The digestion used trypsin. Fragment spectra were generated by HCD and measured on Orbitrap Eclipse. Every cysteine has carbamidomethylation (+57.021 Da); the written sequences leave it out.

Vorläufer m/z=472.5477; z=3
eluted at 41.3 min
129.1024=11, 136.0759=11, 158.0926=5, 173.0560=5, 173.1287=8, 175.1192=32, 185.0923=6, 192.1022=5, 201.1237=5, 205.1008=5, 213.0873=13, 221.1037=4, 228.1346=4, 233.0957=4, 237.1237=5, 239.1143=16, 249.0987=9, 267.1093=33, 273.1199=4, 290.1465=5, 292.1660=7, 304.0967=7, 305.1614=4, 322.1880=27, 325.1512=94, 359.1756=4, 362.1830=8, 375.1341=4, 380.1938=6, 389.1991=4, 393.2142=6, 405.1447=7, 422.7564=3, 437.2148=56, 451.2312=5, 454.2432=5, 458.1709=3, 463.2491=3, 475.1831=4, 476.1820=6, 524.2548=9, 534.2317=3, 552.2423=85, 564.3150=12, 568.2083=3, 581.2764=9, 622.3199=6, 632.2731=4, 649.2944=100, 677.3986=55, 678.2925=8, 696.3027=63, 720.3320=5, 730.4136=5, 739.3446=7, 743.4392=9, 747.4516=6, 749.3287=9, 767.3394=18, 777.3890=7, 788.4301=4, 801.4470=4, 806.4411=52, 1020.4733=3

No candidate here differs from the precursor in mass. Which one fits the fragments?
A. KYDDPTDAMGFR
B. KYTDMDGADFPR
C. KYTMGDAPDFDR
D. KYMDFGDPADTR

KYTMGDAPDFDR, option C. Matched b and y ion counts: 6 for A, 3 for B, 13 for C and 2 for D.

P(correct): 99%
Ion assignments:
649.2944,y_5
325.1512,y_5 2+
552.2423,y_4
696.3027,b_6
437.2148,y_3
175.1192,y_1
767.3394,b_7
213.0873,internal-PD
136.0759,imm(Y)
581.2764,b_5
749.3287,b_7-H2O
524.2548,b_4
678.2925,b_6-H2O
304.0967,internal-MGD
739.3446,a_7
292.1660,b_2
405.1447,internal-TMGD
185.0923,internal-PD-CO
393.2142,b_3
720.3320,y_6
158.0926,y_1-NH3
290.1465,y_2
173.0560,internal-GD
205.1008,internal-TM-CO
273.1199,y_2-NH3
632.2731,y_5-NH3
233.0957,internal-TM
375.1341,internal-MGDA
475.1831,internal-PDFD
534.2317,y_4-H2O
Further peaks fit a co-eluting peptide: HELIEFR [z=2] - b_2 267.1093, y_2 322.1880, b_3 380.1938, y_3 451.2312, y_4 564.3150, b_5 622.3199, y_5 677.3986, y_6 806.4411